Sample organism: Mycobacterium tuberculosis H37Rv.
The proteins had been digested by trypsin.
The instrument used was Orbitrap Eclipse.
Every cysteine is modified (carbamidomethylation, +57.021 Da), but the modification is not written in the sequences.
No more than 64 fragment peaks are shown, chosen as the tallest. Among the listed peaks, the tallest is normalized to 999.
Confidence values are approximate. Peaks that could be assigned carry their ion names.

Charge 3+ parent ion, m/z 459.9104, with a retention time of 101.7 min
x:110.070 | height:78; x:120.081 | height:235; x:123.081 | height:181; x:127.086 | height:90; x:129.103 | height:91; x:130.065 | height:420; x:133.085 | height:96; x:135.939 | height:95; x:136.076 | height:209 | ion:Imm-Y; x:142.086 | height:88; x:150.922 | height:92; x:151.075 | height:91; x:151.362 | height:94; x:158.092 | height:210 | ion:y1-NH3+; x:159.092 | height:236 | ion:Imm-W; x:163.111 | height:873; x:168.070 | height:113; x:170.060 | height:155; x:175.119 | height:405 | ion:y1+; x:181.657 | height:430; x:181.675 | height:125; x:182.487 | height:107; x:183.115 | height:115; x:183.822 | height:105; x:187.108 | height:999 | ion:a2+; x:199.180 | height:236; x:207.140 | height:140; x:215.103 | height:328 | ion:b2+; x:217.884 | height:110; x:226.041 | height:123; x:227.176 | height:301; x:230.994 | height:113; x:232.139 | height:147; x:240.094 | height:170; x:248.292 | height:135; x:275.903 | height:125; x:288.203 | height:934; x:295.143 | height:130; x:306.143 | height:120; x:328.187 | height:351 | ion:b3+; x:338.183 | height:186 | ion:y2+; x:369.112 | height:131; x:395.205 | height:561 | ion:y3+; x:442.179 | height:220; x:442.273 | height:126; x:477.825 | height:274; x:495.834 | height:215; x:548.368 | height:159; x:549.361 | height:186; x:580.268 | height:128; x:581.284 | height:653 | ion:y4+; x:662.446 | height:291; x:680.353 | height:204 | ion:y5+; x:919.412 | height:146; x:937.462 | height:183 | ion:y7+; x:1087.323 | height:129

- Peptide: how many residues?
  Peptide length = 11 residues.

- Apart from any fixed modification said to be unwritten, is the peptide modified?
  Modifications to report: none.

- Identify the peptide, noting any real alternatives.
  {"DVLLEQVWGYR": "99%"}